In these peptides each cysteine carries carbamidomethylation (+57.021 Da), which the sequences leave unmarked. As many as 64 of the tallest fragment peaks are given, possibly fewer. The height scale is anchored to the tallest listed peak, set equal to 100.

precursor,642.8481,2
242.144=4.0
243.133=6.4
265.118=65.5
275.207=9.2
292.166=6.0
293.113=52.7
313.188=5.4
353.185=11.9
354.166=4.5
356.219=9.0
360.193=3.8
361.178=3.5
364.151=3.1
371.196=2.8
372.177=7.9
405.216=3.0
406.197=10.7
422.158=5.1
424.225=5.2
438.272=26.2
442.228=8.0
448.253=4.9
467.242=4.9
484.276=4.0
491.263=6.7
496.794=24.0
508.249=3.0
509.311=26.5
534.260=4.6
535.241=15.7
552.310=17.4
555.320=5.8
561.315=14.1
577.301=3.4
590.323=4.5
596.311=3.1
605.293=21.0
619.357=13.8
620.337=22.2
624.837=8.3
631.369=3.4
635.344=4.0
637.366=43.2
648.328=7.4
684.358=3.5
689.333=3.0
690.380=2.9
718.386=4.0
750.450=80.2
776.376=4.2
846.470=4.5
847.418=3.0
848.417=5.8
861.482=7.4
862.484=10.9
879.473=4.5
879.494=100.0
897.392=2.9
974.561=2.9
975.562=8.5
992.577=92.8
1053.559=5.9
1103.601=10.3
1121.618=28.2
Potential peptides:
- YEIELQAYKK: 0.99
Mods: none | Molecular formula: C60H93N13O18 | Calculated mass: 1283.6762 Da | Precursor error: +4.3 ppm | Cleavages seen: 8 of 9 | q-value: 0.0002 | Stretches of unproven order: none
Assigned peaks:
m/z 243.133: internal EI
m/z 265.118: a2
m/z 275.207: y2
m/z 292.166: internal YK
m/z 293.113: b2
m/z 313.188: internal LQA
m/z 353.185: internal ELQ-H2O
m/z 354.166: internal EIE-H2O
m/z 356.219: internal IEL
m/z 371.196: internal ELQ
m/z 372.177: internal EIE
m/z 406.197: b3
m/z 438.272: y3
m/z 442.228: internal ELQA
m/z 484.276: internal IELQ
m/z 491.263: internal QAYK
m/z 496.794: y8^2
m/z 509.311: y4
m/z 535.241: b4
m/z 552.310: y9-H2O^2
m/z 561.315: y9^2
m/z 620.337: y5-NH3
m/z 637.366: y5
m/z 648.328: b5
m/z 750.450: y6
m/z 776.376: b6
m/z 847.418: b7
m/z 861.482: y7-H2O
m/z 879.494: y7
m/z 974.561: y8-H2O
m/z 975.562: y8-NH3
m/z 992.577: y8
m/z 1103.601: y9-H2O
m/z 1121.618: y9

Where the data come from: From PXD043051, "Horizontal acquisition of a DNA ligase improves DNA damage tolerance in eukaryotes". This sample is of Adineta vaga origin. Conditions of this sample: material: whole animal soluble protein extract. Peptides were produced with trypsin as the protease. MS used: timsTOF Pro.